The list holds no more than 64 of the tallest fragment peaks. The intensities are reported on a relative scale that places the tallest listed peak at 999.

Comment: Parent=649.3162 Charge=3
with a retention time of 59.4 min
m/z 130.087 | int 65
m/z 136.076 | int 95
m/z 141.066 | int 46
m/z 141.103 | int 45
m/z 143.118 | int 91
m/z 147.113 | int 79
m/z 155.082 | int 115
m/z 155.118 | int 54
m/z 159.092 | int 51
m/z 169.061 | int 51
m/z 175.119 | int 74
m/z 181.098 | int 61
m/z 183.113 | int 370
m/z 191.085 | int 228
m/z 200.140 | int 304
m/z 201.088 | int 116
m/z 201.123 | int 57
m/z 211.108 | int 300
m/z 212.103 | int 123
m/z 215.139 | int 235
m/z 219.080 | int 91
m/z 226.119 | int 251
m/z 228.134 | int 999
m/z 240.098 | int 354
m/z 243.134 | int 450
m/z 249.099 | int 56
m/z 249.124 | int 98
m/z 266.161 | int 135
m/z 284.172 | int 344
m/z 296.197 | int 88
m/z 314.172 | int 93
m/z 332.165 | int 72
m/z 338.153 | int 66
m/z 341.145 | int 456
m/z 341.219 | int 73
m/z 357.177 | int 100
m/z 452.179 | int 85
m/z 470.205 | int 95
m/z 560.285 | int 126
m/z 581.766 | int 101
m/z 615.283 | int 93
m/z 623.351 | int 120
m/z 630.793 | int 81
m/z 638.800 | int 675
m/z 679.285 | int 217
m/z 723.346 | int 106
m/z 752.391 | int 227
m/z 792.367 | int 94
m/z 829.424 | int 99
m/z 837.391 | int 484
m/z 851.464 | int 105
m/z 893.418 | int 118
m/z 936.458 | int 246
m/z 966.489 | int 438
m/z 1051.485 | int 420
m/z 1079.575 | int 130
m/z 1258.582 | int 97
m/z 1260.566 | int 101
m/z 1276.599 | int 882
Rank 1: INLEAEPQDVNYFEHK
How sure: secure
Modified residues: none
Formula: C87H128N22O29
Mass error: +2.6 ppm
Cleavages seen: 10 of 15
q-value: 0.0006
From protein: PDZ and LIM domain protein 3 (Pdlim3, A0A1B0GSX6)
Species: Mus musculus
Residues the ladder does not order: I1-N2, E4-E6, P7-Q8, F13-E14
Identified fragments: 130.09 [y1-NH3] | 136.08 [imm(Y)] | 147.11 [y1] | 200.14 [a2] | 201.09 [int. EA] | 211.11 [b2-NH3] | 215.14 [int. LE-CO] | 226.12 [int. PQ] | 228.13 [b2] | 243.13 [int. LE] | 266.16 [y2-H2O] | 284.17 [y2] | 314.17 [int. LEA] | 341.15 [int. PQD] | 341.22 [b3] | 357.18 [int. NLE] | 560.29 [y4] | 581.77 [y9-NH3^2] | 638.80 [y10^2] | 723.35 [y5] | 837.39 [y6] | 936.46 [y7] | 1051.49 [y8] | 1258.58 [y10-H2O] | 1276.60 [y10]
Looks chimeric with: M[Oxidation]ALDVEIATYR [z=2] - 175.12 [y1] | 219.08 [b2] | 332.17 [b3] | 623.35 [y5] | 752.39 [y6] | 851.46 [y7] | 966.49 [y8] | 1079.58 [y9]

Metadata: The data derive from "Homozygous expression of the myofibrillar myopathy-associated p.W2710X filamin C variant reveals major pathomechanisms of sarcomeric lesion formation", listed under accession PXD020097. The analysed material came from Mus musculus. Conditions of this sample: material: soleus muscle fiber sarcoplasm, laser-microdissected; extract: tryptic digest. The digesting enzyme was trypsin. Data were collected on Q Exactive.